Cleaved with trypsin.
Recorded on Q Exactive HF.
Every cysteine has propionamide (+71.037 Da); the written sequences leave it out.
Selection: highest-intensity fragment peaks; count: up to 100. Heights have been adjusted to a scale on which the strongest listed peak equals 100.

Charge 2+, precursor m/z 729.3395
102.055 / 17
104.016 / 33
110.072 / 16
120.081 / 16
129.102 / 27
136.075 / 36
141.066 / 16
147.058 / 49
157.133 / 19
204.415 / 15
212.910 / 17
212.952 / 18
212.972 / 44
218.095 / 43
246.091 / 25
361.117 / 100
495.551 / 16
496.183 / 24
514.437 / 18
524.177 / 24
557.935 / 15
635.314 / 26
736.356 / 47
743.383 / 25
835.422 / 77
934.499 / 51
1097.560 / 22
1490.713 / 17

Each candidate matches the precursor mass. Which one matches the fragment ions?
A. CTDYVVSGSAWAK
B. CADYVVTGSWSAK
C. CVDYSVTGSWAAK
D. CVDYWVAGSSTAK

The answer is CADYVVTGSWSAK, option B.

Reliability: very high, 99%
Peaks accounted for:
m/z 361.12: b(3)+
m/z 835.42: y(8)+
m/z 934.50: y(9)+
m/z 147.06: a(1)+
m/z 736.36: y(7)+
m/z 218.10: a(2)+
m/z 136.08: immonium Y
m/z 129.10: y(1)-H2O+
m/z 635.31: y(6)+
m/z 246.09: b(2)+
m/z 524.18: b(4)+
m/z 496.18: a(4)+
m/z 1097.56: y(10)+